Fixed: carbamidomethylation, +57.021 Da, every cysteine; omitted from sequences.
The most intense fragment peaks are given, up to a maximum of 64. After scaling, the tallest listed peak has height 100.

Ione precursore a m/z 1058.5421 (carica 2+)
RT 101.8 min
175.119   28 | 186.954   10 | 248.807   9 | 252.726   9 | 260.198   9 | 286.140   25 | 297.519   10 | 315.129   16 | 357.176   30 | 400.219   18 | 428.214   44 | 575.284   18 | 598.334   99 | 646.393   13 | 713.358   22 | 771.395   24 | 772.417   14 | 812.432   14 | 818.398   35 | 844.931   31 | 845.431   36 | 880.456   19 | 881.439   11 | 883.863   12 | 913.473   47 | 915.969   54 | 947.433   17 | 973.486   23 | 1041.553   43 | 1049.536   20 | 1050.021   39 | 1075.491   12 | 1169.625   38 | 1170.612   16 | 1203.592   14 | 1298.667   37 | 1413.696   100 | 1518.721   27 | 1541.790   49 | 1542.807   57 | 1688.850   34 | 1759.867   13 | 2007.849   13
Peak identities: 175.119 -> y1, 598.334 -> y4, 713.358 -> y5, 812.432 -> y6, 913.473 -> y7, 1041.553 -> y8, 1169.625 -> y9, 1298.667 -> y10, 1413.696 -> y11, 1541.790 -> y12, 771.395 -> y12 2+, 1688.850 -> y13, 844.931 -> y13 2+, 1759.867 -> y14, 880.456 -> y14 2+, 915.969 -> y15 2+, 973.486 -> y16 2+, 286.140 -> b3, 357.176 -> b4, 428.214 -> b5, 575.284 -> b6, 818.398 -> b8, 947.433 -> b9, 1075.491 -> b10, 1203.592 -> b11, 1518.721 -> b14, 400.219 -> a5, 1049.536 -> parent-H2O 2+, 1050.021 -> parent-NH3 2+, 845.431 -> y13 2+ iso1
Suggested sequence: GLDAAFKDEQKTVDFYLR (confidence 99%)
PTMs: none | Monoisotopic mass: 2115.0637 Da | Matched intensity: 84% | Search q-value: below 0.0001 | Protein's organism: Bacillus atrophaeus | Neutral mass: 2115.070 Da

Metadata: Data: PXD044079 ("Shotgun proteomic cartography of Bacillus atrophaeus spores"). Organism(s): Bacillus atrophaeus ATCC 9372. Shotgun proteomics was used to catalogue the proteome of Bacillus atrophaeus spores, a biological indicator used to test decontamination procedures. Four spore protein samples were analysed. Sample details: strain: ATCC 9372; material: spores; extract: SDS-PAGE single band, trypsin digest. The protease here was trypsin. Note that the instrument was Q Exactive HF.